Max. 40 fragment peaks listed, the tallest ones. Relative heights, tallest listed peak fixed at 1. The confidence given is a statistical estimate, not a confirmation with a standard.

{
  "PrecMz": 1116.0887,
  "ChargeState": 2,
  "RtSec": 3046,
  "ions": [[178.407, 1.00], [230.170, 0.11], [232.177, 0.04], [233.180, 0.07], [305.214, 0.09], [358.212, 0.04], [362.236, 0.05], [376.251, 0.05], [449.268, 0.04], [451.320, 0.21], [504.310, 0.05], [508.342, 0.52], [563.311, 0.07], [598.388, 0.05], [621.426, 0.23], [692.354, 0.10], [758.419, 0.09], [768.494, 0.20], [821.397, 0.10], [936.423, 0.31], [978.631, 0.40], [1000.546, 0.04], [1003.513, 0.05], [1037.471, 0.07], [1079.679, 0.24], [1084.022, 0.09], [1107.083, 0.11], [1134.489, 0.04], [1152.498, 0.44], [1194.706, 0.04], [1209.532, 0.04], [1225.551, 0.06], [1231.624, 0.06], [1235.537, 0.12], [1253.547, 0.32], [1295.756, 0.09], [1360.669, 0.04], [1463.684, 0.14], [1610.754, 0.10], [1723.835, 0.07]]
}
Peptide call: [+304.2071]-GSNEEDTDTPLFIGK[+304.2071] (secure, 99%)
PTMs: a TMTpro tag on the N-terminus and a TMTpro tag on K15 | Calculated mass: 2230.1614 Da | Error: +0.6 ppm | Explained intensity: 70% | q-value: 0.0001 | Protein: Structural maintenance of chromosomes flexible hinge domain-containing protein 1 (SMCHD1, A6NHR9) | Position in protein: 1543-1557 | Neutral mass: 2230.163 Da | Stretches of unproven order: P10-L11
Fragment assignments: cleaved tag 305.214, internal PLF 358.212, b1 362.236, b2 449.268, y1 451.320, y2 508.342, b3 563.311, y3 621.426, b4 692.354, y4 768.494, b5 821.397, b6 936.423, y6 978.631, b7 1037.471, y7 1079.679, precursor-H2O(2+) 1107.083, b8-H2O 1134.489, b8 1152.498, y8 1194.706, a9 1225.551, b9-H2O 1235.537, b9 1253.547, y9 1295.756, b11 1463.684, b12 1610.754, b13 1723.835

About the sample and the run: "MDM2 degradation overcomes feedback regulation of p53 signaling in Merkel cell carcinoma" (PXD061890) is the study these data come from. The sample comes from Homo sapiens. Proteolysis: trypsin. Acquisition details: instrument Orbitrap Fusion Lumos, fragmentation HCD.